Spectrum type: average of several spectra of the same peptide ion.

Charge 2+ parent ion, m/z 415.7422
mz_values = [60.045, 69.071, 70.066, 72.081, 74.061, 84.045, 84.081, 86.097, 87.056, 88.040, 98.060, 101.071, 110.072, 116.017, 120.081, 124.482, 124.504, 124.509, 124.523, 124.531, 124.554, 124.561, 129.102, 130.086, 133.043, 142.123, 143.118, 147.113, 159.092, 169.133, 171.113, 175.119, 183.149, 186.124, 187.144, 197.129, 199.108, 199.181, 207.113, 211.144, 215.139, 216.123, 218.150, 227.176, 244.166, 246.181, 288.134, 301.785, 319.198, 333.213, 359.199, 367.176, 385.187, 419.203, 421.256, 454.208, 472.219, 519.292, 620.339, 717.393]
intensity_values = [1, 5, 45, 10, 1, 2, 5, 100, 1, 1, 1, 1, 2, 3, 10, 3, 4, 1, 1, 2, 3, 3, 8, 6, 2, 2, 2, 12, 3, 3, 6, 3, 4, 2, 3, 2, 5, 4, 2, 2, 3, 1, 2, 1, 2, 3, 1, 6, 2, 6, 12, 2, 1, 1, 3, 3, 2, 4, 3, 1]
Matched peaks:
147.113	y1 +K
246.181	y2 +V
333.213	y3 +S
519.292	y4 +W
620.339	y5 +T
717.393	y6 +P
359.199	y6^2
211.144	b2 +IP
129.102	y1-H2O
130.086	y1-NH3
183.149	a2
171.113	internal-PT-CO
199.108	internal-PT
288.134	internal-TW
367.176	internal-PTW-H2O
385.187	internal-PTW
472.219	internal-PTWS
60.045	imm. S
70.066	imm. P
72.081	imm. V
74.061	imm. T
84.081	imm. K-NH3
86.097	imm. L/I
159.092	imm. W
Interpretation: IPTWSVK [almost certain, 99%]
Formula: C40H63N9O10 | Theoretical neutral mass: 829.4698 Da | Taxon: Escherichia coli

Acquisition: The material is from Escherichia coli. Frag. method: HCD.